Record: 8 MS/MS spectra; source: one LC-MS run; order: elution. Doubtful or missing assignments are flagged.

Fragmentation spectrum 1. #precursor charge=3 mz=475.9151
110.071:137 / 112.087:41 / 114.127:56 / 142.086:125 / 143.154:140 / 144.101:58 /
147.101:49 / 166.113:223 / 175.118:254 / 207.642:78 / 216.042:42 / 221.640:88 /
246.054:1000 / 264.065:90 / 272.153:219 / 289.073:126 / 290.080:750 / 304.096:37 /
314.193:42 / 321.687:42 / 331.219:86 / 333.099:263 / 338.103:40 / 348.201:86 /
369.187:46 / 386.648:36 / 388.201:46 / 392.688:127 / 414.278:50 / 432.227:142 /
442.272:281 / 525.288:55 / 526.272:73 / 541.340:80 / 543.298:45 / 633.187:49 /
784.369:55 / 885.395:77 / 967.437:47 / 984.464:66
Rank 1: [TMTpro]-HVY[Phospho]VPDRR [99%]
Formula: C54[13C]7H98N17[15N]2O18P | Precursor error: -1.1 ppm | Explained intensity: 41% | Protein: Pleckstrin homology domain-containing family A member 5 (PLEKHA5, Q9HAU0) | Protein positions: 588-595 | Precursor neutral mass: 1424.723 Da
Fragment annotation: Imm-H at 110.071; Imm-R-NH3 at 112.087; y2 2+ at 166.113; y1 at 175.118; Imm-Y(ph) at 216.042; b1 2+ at 221.640; y4 2+ at 272.153; y2-NH3 at 314.193; y5 2+ at 321.687; y2 at 331.219; internal PDR at 369.187; b3 2+ at 392.688; a1 at 414.278; b1 at 442.272; y4-H2O at 525.288; y4-NH3 at 526.272; b2 at 541.340; y4 at 543.298; b3 at 784.369; y6 at 885.395; y7-NH3 at 967.437; y7 at 984.464

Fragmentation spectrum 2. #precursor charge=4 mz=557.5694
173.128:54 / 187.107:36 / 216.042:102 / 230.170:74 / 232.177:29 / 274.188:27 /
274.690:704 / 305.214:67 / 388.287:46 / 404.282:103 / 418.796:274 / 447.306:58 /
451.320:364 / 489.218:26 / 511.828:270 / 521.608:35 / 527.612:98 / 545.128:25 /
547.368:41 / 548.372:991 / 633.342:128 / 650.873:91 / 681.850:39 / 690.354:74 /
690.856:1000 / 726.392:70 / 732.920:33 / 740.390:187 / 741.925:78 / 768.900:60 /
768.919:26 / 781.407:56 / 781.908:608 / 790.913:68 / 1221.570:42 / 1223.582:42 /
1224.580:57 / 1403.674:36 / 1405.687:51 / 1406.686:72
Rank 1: [TMTpro]-VK[TMTpro]GEY[Phospho]DVTVPK[TMTpro] [99%]
Formula: C80[13C]21H167N16[15N]6O30P | Precursor error: +0.1 ppm | Explained intensity: 80% | Protein: Neuroblast differentiation-associated protein AHNAK (AHNAK, Q09666) | Protein positions: 711-721 | Precursor neutral mass: 2226.248 Da
Fragment annotation: Imm-Y(ph) at 216.042; y2 2+ at 274.690; intact tag at 305.214; b1 at 404.282; b2 2+ at 418.796; b3 2+ at 447.306; y1 at 451.320; b4 2+ at 511.828; internal GEY[Phospho]D at 545.128; y2 at 548.372; b5 2+ at 633.342; b6-H2O 2+ at 681.850; b6 2+ at 690.856; b7 2+ at 740.390; b8-H2O 2+ at 781.908; b8 2+ at 790.913

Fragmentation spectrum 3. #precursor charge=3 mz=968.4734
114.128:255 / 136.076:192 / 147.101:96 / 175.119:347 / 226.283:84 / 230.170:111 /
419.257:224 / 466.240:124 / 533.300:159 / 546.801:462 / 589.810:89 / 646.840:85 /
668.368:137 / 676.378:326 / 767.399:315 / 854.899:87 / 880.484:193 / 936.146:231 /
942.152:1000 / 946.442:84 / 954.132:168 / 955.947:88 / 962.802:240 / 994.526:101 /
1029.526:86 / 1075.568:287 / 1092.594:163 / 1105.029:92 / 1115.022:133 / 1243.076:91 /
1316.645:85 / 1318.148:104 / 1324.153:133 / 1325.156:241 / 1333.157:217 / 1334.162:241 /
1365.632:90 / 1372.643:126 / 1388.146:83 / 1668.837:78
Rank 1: [TMTpro]-NNYALNTTATY[Phospho]AEPYRPIQYR [35%]; or [TMTpro]-NNYALNTT[Phospho]ATYAEPYRPIQYR [30%]; or [TMTpro]-NNYALNT[Phospho]TATYAEPYRPIQYR [25%]
Protein: Plakophilin-4 (PKP4, Q99569) | Protein positions: 468-488 | Precursor neutral mass: 2902.398 Da
Fragment annotation (first sequence): Imm-Y at 136.076; y1 at 175.119; b1 at 419.257; y3 at 466.240; b2 at 533.300; y8 2+ at 546.801; y10 2+ at 646.840; a3 at 668.368; y5 at 676.378; b4 at 767.399; b5 at 880.484; y15-H2O 2+ at 946.442; parent-NH3 3+ at 962.802; b6 at 994.526; y8-NH3 at 1075.568; y8 at 1092.594; y20 2+ at 1243.076

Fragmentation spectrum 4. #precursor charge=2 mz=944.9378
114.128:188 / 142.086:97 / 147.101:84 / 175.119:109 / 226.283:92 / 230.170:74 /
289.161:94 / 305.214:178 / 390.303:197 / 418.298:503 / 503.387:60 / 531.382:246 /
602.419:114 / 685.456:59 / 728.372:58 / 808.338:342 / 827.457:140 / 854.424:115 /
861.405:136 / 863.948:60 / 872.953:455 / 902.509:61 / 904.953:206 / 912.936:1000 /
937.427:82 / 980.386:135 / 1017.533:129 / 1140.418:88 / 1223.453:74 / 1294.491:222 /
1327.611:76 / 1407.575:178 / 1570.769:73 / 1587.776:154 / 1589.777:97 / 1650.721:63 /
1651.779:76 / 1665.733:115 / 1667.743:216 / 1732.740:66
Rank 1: [TMTpro]-IIAM[Oxidation]C[Carbamidomethyl]GDY[Phospho]YIGGR [55%]; or [TMTpro]-IIAM[Oxidation]C[Carbamidomethyl]GDYY[Phospho]IGGR [40%]
Protein: Ras GTPase-activating protein 1 (RASA1, P20936) | Protein positions: 232-244 | Precursor neutral mass: 1887.861 Da
Fragment annotation (first sequence): y1 at 175.119; y3 at 289.161; intact tag at 305.214; a1 at 390.303; b1 at 418.298; a2 at 503.387; b2 at 531.382; b3 at 602.419; b4-CH4SO at 685.456; y6 at 808.338; b6-CH4SO at 902.509; parent-CH4SO 2+ at 912.936; y8 at 980.386; b7-CH4SO at 1017.533; y9 at 1140.418; y10-CH4SO at 1223.453; y11-CH4SO at 1294.491; y12-CH4SO at 1407.575

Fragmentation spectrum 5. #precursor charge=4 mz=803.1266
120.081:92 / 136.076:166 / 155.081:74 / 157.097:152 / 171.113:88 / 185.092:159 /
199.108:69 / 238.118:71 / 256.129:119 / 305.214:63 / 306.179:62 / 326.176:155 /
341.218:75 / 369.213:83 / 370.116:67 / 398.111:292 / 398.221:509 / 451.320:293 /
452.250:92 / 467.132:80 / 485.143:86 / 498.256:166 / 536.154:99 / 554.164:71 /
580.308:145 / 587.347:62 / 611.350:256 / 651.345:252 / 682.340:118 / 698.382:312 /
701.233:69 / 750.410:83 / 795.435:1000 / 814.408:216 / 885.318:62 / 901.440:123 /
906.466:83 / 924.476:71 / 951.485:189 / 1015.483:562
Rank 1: [TMTpro]-M[Oxidation]QAYSNPGYSSFPS[Phospho]PTGLEPSC[Carbamidomethyl]K[TMTpro] [35%]; or [TMTpro]-M[Oxidation]QAYSNPGY[Phospho]SSFPSPTGLEPSC[Carbamidomethyl]K[TMTpro] [35%]; or [TMTpro]-M[Oxidation]QAYSNPGYSSFPSPT[Phospho]GLEPSC[Carbamidomethyl]K[TMTpro] [10%]; or [TMTpro]-M[Oxidation]QAYSNPGYSS[Phospho]FPSPTGLEPSC[Carbamidomethyl]K[TMTpro] [10%]
Protein: E3 ubiquitin-protein ligase rififylin (RFFL, Q8WZ73) | Protein positions: 26-48 | Precursor neutral mass: 3208.477 Da
Fragment annotation (first sequence): Imm-F at 120.081; Imm-Y at 136.076; internal PG at 155.081; internal PS-CO at 157.097; internal GL at 171.113; internal PS at 185.092; internal PT at 199.108; internal PTG-H2O at 238.118; internal PTG at 256.129; intact tag at 305.214; y2 2+ at 306.179; internal PTGL at 369.213; y4 2+ at 398.221; y1 at 451.320; b1 at 452.250; internal PTGLE at 498.256; b2 at 580.308; b3-CH4SO at 587.347; y2 at 611.350; b3 at 651.345; y3 at 698.382; b4-CH4SO at 750.410; y4 at 795.435; b4 at 814.408; b5 at 901.440; y5-H2O at 906.466; y5 at 924.476; b6-CH4SO at 951.485; b6 at 1015.483

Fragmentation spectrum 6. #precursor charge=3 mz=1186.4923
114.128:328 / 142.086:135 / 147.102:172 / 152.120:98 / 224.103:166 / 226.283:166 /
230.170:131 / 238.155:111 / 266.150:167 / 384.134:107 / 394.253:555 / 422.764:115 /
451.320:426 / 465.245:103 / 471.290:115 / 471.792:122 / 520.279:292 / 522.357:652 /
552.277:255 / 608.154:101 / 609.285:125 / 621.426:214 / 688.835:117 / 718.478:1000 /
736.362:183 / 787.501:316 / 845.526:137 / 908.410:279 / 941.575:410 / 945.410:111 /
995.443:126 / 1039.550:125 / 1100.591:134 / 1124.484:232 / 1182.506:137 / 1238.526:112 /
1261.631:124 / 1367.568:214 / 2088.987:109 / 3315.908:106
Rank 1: [TMTpro]-C[Carbamidomethyl]SPSGDSEGGEY[Phospho]C[Carbamidomethyl]SILDC[Carbamidomethyl]C[Carbamidomethyl]PGS[Phospho]PVAK[TMTpro] [70%]; or [TMTpro]-C[Carbamidomethyl]SPSGDSEGGEYC[Carbamidomethyl]S[Phospho]ILDC[Carbamidomethyl]C[Carbamidomethyl]PGS[Phospho]PVAK[TMTpro] [25%]
Protein: Inactive tyrosine-protein kinase PRAG1 (PRAG1, Q86YV5) | Protein positions: 242-267 | Precursor neutral mass: 3556.455 Da
Fragment annotation (first sequence): y5-H3PO4 2+ at 394.253; y6-H3PO4 2+ at 422.764; y1 at 451.320; b1 at 465.245; y7-H3PO4 2+ at 471.290; y7-H3PO4 2+ isotope at 471.792; y7 2+ at 520.279; y2 at 522.357; b2 at 552.277; y3 at 621.426; y10-H3PO4 2+ at 688.835; y4 at 718.478; b4 at 736.362; y5-H3PO4 at 787.501; b6 at 908.410; y7-H3PO4 at 941.575; b7 at 995.443; y7 at 1039.550; b8 at 1124.484; b10 at 1238.526; y9-H3PO4 at 1261.631; b11 at 1367.568

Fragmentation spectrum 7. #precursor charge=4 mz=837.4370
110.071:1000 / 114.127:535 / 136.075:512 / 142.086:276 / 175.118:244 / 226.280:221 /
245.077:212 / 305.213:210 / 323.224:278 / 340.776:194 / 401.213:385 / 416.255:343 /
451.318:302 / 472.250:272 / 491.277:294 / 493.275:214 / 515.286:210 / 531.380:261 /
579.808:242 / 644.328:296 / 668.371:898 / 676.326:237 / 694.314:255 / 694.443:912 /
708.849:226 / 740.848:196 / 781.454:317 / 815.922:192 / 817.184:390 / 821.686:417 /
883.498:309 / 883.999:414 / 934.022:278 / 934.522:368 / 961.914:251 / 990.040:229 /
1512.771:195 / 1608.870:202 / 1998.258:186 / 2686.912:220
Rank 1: [TMTpro]-IIYHM[Oxidation]DEEETPY[Phospho]LVK[TMTpro]LPVAPER [99%]
Formula: C137[13C]14H239N30[15N]4O46PS | Precursor error: -0.8 ppm | Explained intensity: 56% | Precursor neutral mass: 3345.719 Da
Fragment annotation: Imm-H at 110.071; Imm-Y at 136.075; y1 at 175.118; internal DE at 245.077; intact tag at 305.213; y3 at 401.213; b4 2+ at 416.255; y4 at 472.250; b2 at 531.380; y6 at 668.371; b8 2+ at 676.326; b3 at 694.443; b9 2+ at 740.848; y7 at 781.454; y12 2+ at 883.498; y12 2+ isotope at 883.999; y13 2+ at 934.022; y13 2+ isotope at 934.522

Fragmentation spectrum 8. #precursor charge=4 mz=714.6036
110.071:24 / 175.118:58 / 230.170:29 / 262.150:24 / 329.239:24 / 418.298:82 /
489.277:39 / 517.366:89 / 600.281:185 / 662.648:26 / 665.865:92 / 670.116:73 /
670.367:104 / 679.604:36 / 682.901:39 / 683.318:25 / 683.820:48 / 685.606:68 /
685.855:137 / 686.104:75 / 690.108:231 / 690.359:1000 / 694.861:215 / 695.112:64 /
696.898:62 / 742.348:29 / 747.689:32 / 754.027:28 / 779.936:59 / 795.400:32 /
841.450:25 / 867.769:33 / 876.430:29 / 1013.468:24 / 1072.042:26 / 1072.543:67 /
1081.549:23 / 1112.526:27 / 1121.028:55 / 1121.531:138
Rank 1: [TMTpro]-LVPTGPTHREPS[Phospho]PVRY[Phospho]DNLSR [90%]
Formula: C112[13C]7H194N34[15N]2O41P2 | Precursor error: -0.0 ppm | Explained intensity: 31% | Protein: Palmitoyltransferase ZDHHC5 (ZDHHC5, Q9C0B5) | Protein positions: 518-538 | Precursor neutral mass: 2854.385 Da
Fragment annotation: Imm-H at 110.071; y1 at 175.118; y2 at 262.150; b1 at 418.298; y4 at 489.277; b2 at 517.366; y9 2+ at 600.281; y11-H3PO4 2+ at 683.318; parent-H3PO4 4+ at 690.108; b10 2+ at 696.898; b12-H3PO4 2+ at 779.936; y19-H3PO4 2+ at 1121.028; y19-H3PO4 2+ isotope at 1121.531

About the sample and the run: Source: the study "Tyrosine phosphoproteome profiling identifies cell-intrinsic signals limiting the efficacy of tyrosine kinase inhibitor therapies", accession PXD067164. Source organism: Homo sapiens. Experimental condition: material: cultured cancer cells; medium: RPMI-1640 with 10% FBS; extract: phosphotyrosine peptide immunoprecipitation then Fe-NTA enrichment. Protein digestion was performed with trypsin. Acquisition details: instrument Orbitrap Exploris 480, fragmentation HCD.